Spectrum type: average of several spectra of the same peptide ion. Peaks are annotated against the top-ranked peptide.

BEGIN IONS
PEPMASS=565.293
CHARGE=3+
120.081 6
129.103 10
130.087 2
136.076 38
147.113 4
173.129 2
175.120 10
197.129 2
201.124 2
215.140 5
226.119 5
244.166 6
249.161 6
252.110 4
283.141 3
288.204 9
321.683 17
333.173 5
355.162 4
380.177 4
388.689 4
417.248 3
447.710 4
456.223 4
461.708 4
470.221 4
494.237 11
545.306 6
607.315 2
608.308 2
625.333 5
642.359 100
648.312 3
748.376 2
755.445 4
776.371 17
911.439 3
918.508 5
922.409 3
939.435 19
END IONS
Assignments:
m/z 175.120: y_1
m/z 288.204: y_2
m/z 417.248: y_3
m/z 545.306: y_4
m/z 642.359: y_5
m/z 321.683: y_5++
m/z 755.445: y_6
m/z 918.508: y_7
m/z 494.237: b_4
m/z 648.312: b_6
m/z 776.371: b_7
m/z 388.689: b_7++
m/z 939.435: b_8
m/z 470.221: b_8++
m/z 625.333: y_5-NH3
m/z 380.177: b_7-NH3++
m/z 922.409: b_8-NH3
m/z 461.708: b_8-NH3++
m/z 215.140: a_2
m/z 748.376: a_7
m/z 911.439: a_8
m/z 226.119: internal-PQ
m/z 252.110: internal-HN
m/z 283.141: internal-PGQ
m/z 355.162: internal-PQE
m/z 136.076: immonium Y
Potential peptides:
  LEHNPGQYIPQELR [0.99]
Molecular formula: C75H116N22O23 | Backbone bonds with an ion: 9 of 13 | Protein: Fumarate hydratase class I, anaerobic (fumB, P14407) | Species: Escherichia coli | Stretches of unproven order: L1-N4, P5-G6

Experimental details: Taxon: Escherichia coli. The fragments were produced by HCD.